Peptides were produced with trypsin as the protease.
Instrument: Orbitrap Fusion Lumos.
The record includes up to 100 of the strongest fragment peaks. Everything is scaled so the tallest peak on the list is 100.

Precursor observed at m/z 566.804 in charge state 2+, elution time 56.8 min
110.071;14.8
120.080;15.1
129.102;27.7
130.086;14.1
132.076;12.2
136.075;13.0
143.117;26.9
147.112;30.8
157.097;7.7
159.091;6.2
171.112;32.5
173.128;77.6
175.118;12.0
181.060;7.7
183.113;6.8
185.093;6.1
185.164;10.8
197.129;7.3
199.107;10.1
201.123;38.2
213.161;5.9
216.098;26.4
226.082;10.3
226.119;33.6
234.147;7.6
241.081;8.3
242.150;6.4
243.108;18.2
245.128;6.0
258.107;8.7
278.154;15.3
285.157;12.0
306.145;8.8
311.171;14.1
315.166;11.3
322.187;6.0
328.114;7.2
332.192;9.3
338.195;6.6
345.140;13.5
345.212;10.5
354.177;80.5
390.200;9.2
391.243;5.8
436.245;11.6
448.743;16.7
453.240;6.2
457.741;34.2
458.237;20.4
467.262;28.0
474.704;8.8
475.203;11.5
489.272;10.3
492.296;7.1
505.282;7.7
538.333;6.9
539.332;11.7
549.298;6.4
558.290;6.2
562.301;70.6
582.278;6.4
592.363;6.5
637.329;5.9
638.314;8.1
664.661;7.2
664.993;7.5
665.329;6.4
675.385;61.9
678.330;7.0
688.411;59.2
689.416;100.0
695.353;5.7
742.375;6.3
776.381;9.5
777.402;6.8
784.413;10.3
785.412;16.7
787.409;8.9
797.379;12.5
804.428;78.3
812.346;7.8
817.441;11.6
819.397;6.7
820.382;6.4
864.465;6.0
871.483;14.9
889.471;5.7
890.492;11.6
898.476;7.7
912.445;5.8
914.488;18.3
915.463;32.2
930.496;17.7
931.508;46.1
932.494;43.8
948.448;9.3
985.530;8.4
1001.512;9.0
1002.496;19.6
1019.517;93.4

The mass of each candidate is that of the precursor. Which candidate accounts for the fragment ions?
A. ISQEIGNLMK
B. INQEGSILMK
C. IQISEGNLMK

Answer: A
Per candidate, the matched b and y ions number 12 for A, 7 for B and 8 for C.

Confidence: almost certain, 99%
Identified fragments: y1-18 at 129.102, y1-17 at 130.086, internal IG-28 at 143.117, y1 at 147.112, internal IG at 171.112, a2 at 173.128, b2-18 at 183.113, b2 at 201.123, internal SQ at 216.098, internal QE at 258.107, y2 at 278.154, internal IGN at 285.157, b3-18 at 311.171, y6^2 at 338.195, internal SQE at 345.140, y3 at 391.243, y8-18^2 at 457.741, y8-17^2 at 458.237, y4 at 505.282, precursor-17^2 at 558.290, y5 at 562.301, y6 at 675.385, b7 at 742.375, y7-17 at 787.409, y7 at 804.428, y8-18 at 914.488, y8-17 at 915.463, y8 at 932.494, y9-18 at 1001.512, y9-17 at 1002.496, y9 at 1019.517